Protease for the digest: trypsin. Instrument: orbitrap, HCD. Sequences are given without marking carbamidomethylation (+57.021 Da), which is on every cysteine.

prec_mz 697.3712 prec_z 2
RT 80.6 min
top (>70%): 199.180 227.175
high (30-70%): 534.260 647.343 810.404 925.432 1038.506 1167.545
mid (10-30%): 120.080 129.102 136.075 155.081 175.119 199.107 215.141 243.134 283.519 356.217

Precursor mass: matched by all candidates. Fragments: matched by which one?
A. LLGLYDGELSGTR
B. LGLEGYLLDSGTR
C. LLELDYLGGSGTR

C, sequence LLELDYLGGSGTR.

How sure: 99%
Annotation: 175.12 y1, 534.26 y6, 647.34 y7, 810.40 y8, 925.43 y9, 1038.51 y10, 1167.55 y11, 227.18 b2, 356.22 b3, 199.18 a2, 243.13 LE internal, 136.08 immonium Y